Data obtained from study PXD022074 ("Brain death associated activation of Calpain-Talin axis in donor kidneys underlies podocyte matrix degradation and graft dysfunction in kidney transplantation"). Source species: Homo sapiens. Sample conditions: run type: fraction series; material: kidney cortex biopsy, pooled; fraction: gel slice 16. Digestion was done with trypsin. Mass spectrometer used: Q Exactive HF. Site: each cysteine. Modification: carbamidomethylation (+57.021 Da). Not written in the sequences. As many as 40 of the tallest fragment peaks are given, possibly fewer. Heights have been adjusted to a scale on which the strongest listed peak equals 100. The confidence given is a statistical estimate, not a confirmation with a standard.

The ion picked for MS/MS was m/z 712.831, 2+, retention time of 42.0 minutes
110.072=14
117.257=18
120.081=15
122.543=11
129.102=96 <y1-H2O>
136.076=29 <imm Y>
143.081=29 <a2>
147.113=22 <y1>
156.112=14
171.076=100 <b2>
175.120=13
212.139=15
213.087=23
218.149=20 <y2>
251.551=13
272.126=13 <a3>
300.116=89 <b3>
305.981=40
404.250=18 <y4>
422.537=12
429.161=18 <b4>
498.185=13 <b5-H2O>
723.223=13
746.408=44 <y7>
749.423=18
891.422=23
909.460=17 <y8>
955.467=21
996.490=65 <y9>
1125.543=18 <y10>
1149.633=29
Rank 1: (+26)-SGEESYNLDSVAK (fairly high)
Intensity explained: 67%
Cleavages seen: 8 of 12
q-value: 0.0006
Protein match: N-acyl-aromatic-L-amino acid amidohydrolase (carboxylate-forming) (ACY3, Q96HD9)
Organism: Homo sapiens